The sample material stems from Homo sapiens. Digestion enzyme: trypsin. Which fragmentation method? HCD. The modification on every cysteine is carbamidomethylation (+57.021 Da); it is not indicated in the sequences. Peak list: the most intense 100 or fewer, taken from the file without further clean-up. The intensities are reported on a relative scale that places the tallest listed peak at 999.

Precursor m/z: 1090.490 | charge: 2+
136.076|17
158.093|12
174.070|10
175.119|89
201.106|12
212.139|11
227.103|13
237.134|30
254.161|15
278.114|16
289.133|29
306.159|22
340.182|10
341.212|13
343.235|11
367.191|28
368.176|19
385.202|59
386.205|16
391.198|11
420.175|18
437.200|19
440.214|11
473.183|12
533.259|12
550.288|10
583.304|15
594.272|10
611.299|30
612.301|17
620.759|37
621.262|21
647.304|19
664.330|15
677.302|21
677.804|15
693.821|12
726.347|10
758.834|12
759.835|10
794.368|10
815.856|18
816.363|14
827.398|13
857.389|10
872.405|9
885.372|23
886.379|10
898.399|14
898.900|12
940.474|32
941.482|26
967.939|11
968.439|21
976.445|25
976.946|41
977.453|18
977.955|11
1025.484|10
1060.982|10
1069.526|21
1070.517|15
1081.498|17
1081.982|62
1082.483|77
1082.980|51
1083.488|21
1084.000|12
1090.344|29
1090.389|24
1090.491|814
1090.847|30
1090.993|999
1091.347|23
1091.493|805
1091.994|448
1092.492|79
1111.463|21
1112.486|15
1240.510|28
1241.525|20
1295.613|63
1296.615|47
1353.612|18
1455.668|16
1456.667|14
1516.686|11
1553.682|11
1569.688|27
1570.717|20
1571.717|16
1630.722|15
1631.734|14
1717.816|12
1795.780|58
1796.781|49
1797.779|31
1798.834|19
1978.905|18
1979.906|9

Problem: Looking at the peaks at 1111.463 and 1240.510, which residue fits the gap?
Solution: Gap 129.047: glutamate (E), residue mass 129.043.

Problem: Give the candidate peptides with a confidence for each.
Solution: MPRPENCPEELYNIMMR
Match probability: 99%
Lower-ranked matches: none found

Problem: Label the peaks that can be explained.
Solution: imm. Y = 136.076, y1-NH3 = 158.093, y1 = 175.119, a2 = 201.106, internal-PE = 227.103, internal-PR = 254.161, internal-YN = 278.114, y2-NH3 = 289.133, y2 = 306.159, b3-H2O = 367.191, b3-NH3 = 368.176, b3 = 385.202, b3 M+1 = 386.205, internal-LYN = 391.198, y3-NH3 = 420.175, y3 = 437.200, y4-NH3 = 533.259, y4 = 550.288, a5 = 583.304, b5-NH3 = 594.272, b5 = 611.299, b5 M+1 = 612.301, b10²⁺ = 620.759, b10²⁺ M+1 = 621.262, y5-NH3 = 647.304, y5 = 664.330, b11²⁺ = 677.302, b11²⁺ M+1 = 677.804, b12²⁺ = 758.834, b13²⁺ = 815.856, b13²⁺ M+1 = 816.363, y6 = 827.398, b14²⁺ = 872.405, b7 = 885.372, b7 M+1 = 886.379, y14²⁺ = 898.399, y14²⁺ M+1 = 898.900, y7 = 940.474, y7 M+1 = 941.482, y15-NH3²⁺ = 967.939, y15-NH3²⁺ M+1 = 968.439, y15²⁺ = 976.445, y15²⁺ M+1 = 976.946, y15²⁺ M+2 = 977.453, y15²⁺ M+3 = 977.955, y8 = 1069.526, precursor-H2O²⁺ = 1081.498, precursor-NH3²⁺ = 1081.982, precursor-NH3²⁺ M+1 = 1082.483, precursor-NH3²⁺ M+2 = 1082.980, precursor-NH3²⁺ M+3 = 1083.488, precursor²⁺ = 1090.491, precursor²⁺ M+1 = 1090.993, precursor²⁺ M+2 = 1091.493, precursor²⁺ M+3 = 1091.994, b9 = 1111.463, b10 = 1240.510, y10 = 1295.613, y10 M+1 = 1296.615, b11 = 1353.612, y12 = 1569.688, b13 = 1630.722, b13 M+1 = 1631.734, y14 = 1795.780, y14 M+1 = 1796.781, y14 M+2 = 1797.779

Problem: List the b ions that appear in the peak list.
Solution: b3, b5, b7, b9, b10, b11, b12, b13 and b14.